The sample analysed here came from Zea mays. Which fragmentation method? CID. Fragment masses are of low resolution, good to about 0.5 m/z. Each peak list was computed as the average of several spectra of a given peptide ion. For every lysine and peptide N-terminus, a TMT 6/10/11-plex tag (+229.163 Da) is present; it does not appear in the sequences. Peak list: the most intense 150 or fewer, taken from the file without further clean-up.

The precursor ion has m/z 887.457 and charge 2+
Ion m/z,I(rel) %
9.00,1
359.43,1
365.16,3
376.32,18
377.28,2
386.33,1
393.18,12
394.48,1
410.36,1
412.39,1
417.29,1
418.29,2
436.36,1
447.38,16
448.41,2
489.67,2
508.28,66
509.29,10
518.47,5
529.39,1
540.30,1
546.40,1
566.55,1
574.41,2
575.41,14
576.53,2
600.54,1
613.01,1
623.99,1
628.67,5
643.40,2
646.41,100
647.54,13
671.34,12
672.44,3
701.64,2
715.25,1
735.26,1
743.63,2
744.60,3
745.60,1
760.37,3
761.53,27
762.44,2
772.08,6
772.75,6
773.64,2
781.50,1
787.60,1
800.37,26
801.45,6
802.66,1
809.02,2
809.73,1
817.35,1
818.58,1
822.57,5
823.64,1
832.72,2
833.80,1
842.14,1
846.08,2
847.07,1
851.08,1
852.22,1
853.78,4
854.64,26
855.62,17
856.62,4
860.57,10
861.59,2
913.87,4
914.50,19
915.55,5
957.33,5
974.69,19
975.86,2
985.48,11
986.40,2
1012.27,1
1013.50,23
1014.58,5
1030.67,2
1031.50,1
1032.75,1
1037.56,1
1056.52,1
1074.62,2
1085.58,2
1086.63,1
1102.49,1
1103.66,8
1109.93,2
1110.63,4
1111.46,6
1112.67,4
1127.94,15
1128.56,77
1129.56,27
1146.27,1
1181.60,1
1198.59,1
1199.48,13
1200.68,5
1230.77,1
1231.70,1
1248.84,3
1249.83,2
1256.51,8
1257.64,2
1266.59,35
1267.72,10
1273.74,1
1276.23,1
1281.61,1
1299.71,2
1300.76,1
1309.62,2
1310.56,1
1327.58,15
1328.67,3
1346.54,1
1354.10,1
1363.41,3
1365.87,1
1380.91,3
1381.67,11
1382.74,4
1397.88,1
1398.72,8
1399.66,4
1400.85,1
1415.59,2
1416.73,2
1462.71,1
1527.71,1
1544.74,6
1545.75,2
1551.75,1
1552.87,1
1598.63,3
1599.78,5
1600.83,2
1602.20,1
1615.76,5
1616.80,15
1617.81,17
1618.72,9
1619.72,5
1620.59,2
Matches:
* YDYENVDAGAAK - confident, 99%
Modifications: only the fixed ones
Molecular formula: C73[13C]8H122N16[15N]2O26
Theoretical neutral mass: 1772.8987 Da
Ion assignments:
| m/z | ion |
|---|---|
| 646.41 | y5+ |
| 1128.56 | b7+ |
| 508.28 | b2+ |
| 1266.59 | y10+ |
| 1129.56 | b7+ isotope |
| 761.53 | y6+ |
| 800.37 | b4+ |
| 1013.50 | b6+ |
| 974.69 | y8+ |
| 914.50 | b5+ |
| 376.32 | y1+ |
| 447.38 | y2+ |
| 1327.58 | b10+ |
| 575.41 | y4+ |
| 647.54 | y5+ isotope |
| 1199.48 | b8+ |
| 671.34 | b3+ |
| 393.18 | b1+ |
| 1381.67 | y11+ |
| 985.48 | a6+ |
| 1267.72 | y10+ isotope |
| 509.29 | b2+ isotope |
| 860.57 | y7+ |
| 1256.51 | b9+ |
| 1398.72 | b11+ |
| 1103.66 | y9+ |
| 801.45 | b4+ isotope |
| 1111.46 | b7-NH3+ |
| 1014.58 | b6+ isotope |
| 915.55 | b5+ isotope |
| 518.47 | y3+ |
| 1110.63 | b7-H2O+ |
| 1382.74 | y11+ isotope |
| 1399.66 | b11+ isotope |
| 1328.67 | b10+ isotope |
| 365.16 | a1+ |
| 672.44 | b3+ isotope |
| 1085.58 | y9-H2O+ |
| 643.40 | a3+ |
| 762.44 | y6+ isotope |
| 1309.62 | b10-H2O+ |
| 448.41 | y2+ isotope |
| 975.86 | y8+ isotope |
| 861.59 | y7+ isotope |
| 1257.64 | b9+ isotope |
| 576.53 | y4+ isotope |
| 377.28 | y1+ isotope |
| 1086.63 | y9-H2O+ isotope |